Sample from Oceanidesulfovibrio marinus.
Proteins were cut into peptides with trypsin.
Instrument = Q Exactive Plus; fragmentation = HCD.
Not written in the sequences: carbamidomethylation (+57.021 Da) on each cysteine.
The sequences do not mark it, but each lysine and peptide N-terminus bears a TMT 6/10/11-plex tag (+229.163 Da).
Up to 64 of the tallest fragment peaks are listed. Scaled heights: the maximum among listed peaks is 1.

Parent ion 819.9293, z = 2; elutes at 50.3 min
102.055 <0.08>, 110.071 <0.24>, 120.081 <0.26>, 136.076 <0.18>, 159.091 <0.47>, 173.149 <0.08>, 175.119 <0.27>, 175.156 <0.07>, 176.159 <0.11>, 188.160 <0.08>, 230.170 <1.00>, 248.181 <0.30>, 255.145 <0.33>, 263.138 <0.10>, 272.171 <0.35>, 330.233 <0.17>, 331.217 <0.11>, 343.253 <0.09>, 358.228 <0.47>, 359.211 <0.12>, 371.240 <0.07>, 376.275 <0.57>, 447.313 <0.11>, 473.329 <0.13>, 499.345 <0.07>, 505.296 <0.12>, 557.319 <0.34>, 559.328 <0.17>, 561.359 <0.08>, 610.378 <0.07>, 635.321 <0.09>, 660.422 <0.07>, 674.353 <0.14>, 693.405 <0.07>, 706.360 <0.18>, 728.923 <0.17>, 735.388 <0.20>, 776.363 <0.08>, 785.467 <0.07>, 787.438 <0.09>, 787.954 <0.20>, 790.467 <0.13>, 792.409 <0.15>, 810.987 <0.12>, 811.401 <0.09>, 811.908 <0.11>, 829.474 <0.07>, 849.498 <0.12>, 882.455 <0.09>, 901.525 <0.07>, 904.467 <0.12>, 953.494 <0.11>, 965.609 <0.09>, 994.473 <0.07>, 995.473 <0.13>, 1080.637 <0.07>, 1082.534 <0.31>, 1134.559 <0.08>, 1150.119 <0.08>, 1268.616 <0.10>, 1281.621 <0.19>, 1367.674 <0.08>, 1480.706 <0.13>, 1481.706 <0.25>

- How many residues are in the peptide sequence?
  The peptide has 11 residues.

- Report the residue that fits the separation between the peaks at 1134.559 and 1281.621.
  Gap 147.062: phenylalanine (F), residue mass 147.068.

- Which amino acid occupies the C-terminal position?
  Arginine (R).

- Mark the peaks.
  175.119: y1+ | 272.171: y2+ | 371.240: y3+ | 557.319: y4+ | 904.467: y7+ | 1134.559: y9+ | 1281.621: y10+ | 358.228: b1+ | 505.296: b2+ | 735.388: b4+ | 882.455: b5+ | 953.494: b6+ | 1082.534: b7+ | 1268.616: b8+ | 1367.674: b9+ | 255.145: y2-NH3+ | 330.233: a1+ | 102.055: immonium E | 120.081: immonium F | 159.091: immonium W | 230.170: intact tag

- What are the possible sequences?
  QFTEFAEWVPR, probability 99%

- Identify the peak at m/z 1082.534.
  m/z: 1082.534 | Ion: b7+ | Description: the first 7 residues (QFTEFAE), charge 1+

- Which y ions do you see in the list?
  y1, y2, y3, y4, y7, y9 and y10.

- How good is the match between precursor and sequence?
  We calculate m/z 819.9275, so the error is +2.2 ppm.

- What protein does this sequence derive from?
  NADH-quinone oxidoreductase subunit M (DQK91_03435, A0A6P1ZKV0), residues 63 to 73.